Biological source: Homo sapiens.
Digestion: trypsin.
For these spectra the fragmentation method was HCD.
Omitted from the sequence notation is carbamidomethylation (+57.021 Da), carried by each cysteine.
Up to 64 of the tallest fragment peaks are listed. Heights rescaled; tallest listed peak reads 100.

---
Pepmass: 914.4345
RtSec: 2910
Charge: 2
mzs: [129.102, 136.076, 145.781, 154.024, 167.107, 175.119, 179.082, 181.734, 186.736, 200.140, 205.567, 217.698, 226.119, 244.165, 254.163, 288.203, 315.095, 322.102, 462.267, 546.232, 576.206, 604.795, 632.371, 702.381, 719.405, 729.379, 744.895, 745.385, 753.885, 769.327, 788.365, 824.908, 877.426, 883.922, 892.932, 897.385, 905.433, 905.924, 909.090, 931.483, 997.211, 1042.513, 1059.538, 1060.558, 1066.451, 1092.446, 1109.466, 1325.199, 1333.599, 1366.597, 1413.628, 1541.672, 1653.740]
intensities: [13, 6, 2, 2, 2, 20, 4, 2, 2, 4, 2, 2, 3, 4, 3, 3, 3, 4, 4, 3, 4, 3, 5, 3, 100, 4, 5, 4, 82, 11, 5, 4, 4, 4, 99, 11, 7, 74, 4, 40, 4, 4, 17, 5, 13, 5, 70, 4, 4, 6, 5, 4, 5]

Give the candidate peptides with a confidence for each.
[Carbamyl]-YDYQRQPDSGISSIR (confident)

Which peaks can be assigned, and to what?
719.41: y7+, 753.89: y13++, 905.92: precursor-NH3++, 1109.47: b8+, 931.48: y9+, 175.12: y1+, 1059.54: y10+, 769.33: b5+, 897.39: b6+, 905.43: precursor-H2O++, 1366.60: b11+, 136.08: Y immonium, 1653.74: b14+, 632.37: y6+, 1092.45: b8-NH3+, 462.27: y4+, 322.10: b2+, 1042.51: y10-NH3+, 179.08: a1+, 702.38: y7-NH3+, 288.20: y2+, 546.23: b8-H2O++, 226.12: int(QP)

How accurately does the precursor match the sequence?
The theoretical value, m/z 914.4346, yields a relative error of -0.2 ppm.

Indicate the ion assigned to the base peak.
The identity of the m/z 719.405 peak is y7+: the last 7 residues (SGISSIR), charge 1+.

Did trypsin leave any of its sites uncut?
It contains 1, located after R5.